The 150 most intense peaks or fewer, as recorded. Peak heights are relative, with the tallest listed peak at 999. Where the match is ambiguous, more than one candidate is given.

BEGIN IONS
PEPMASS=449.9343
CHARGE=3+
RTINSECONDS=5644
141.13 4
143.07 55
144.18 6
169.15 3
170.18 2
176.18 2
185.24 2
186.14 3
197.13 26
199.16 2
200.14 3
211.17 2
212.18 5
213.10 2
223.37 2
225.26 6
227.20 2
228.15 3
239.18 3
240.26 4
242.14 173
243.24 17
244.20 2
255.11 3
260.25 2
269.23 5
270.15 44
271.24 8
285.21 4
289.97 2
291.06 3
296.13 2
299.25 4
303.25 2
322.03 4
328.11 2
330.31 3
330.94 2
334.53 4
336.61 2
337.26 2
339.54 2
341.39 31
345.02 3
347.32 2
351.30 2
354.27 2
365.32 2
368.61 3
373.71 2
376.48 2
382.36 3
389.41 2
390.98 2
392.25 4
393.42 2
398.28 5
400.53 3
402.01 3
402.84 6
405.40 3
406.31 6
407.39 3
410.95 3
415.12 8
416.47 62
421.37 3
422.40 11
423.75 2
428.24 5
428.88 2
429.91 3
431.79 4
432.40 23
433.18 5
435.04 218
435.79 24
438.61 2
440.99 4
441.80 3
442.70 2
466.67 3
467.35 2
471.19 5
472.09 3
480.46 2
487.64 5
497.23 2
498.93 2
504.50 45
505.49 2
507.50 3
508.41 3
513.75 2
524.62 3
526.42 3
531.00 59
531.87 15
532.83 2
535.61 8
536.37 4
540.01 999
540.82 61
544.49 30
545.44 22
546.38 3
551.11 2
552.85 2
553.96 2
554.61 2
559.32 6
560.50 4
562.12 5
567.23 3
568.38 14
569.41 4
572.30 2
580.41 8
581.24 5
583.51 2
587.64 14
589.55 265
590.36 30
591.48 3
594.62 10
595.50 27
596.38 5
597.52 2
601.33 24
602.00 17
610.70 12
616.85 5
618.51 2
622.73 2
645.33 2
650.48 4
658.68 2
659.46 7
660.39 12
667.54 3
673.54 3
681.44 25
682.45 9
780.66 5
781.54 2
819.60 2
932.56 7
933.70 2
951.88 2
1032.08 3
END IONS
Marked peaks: 540.01 = y9++, 589.55 = y10++, 242.14 = a2 or y2-H2O, 531.00 = y9-H2O++, 143.07 = a1, 504.50 = y8++, 270.15 = b2, 544.49 = y4, 681.44 = y5, 601.33 = b10++, 682.45 = y5 iso1
Putative peptide: [+57.0215]-LVANLVHHFLK
Estimated confidence: strong
Close rivals: none
Mods: carbamidomethylation on the N-terminus; Monoisotopic mass: 1346.7823 Da; Mass error: -0.9 ppm; Intensity explained: 63%; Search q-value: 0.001; Protein match: Formimidoylglutamase (hutG, A6QJH5); Stretches of unproven order: N4-V6, H8-L10

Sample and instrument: The sample originates from Staphylococcus aureus subsp. aureus str. Newman. Conditions of this sample: strain: Newman; material: cells; medium: chemically defined medium without methionine; treatment: methionine addition after methionine deprivation; dose: 10 mM methionine; time: 240 min after methionine addition; method: Orbitrap Elite, label-free. The peptides result from digestion with trypsin. Fragmentation used: CID. Expect fragment mass errors of up to 0.5 m/z.